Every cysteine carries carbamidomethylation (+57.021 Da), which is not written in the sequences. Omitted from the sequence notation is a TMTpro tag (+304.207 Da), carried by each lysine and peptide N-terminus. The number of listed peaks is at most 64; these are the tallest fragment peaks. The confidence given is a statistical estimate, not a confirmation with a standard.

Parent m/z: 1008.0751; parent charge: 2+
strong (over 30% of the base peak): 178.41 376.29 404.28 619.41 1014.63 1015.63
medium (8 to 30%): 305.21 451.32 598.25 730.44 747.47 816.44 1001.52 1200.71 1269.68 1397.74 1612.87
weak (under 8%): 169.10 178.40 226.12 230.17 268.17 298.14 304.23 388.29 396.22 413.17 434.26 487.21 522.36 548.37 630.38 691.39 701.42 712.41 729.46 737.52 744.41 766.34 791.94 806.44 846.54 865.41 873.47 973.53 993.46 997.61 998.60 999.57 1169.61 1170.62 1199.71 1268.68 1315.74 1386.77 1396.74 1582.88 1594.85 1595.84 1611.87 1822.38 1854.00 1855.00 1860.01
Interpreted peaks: 451.32 is y1 +K | 522.36 is y2 +A | 619.41 is y3 +P | 747.47 is y4 +Q | 846.54 is y5 +V | 1014.63 is y7 +PA | 1199.71 is y9 +GQ | 1611.87 is y13 | 806.44 is y13^2+ | 404.28 is b1 +V | 630.38 is b3 +PE | 701.42 is b4 +A | 816.44 is b5 +D | 873.47 is b6 +G | 1001.52 is b7 +Q | 1169.61 is b9 +PA | 1268.68 is b10 +V | 1396.74 is b11 +Q | 729.46 is y4-H2O | 730.44 is y4-NH3 | 997.61 is y7-NH3 | 1594.85 is y13-NH3 | 376.29 is a1 | 973.53 is a7 | 999.57 is precursor-NH3^2+ | 169.10 is internal PA | 226.12 is internal QP | 268.17 is internal PAV | 298.14 is internal PEA | 396.22 is internal QPAV | 413.17 is internal PEAD | 598.25 is internal PEADGQ | 305.21 is cleaved tag | 998.60 is y7-NH3 M+1 | 1015.63 is y7 M+1 | 1170.62 is b9 M+1 | 1200.71 is y9 M+1 | 1269.68 is b10 M+1 | 1595.84 is y13-NH3 M+1
Putative peptide: VPEADGQPAVQPAK (0.99)
Modifications: only the fixed ones
Theoretical neutral mass: 2014.1344 Da
Bond coverage: 11 of 13
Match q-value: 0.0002

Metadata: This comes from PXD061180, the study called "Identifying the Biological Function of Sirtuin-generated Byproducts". The sample analysed here came from Homo sapiens. The sample: strain: HCT116; material: cell lysate; extract: soluble fraction after 48-58 °C heat gradient; multiplexed treatments: water control, O-acetyl-ADP-ribose, ADP-ribose, nicotinamide, NAD, AMP (1 mM each). The digestion used trypsin. Instrument = Orbitrap Fusion Lumos; fragmentation = HCD.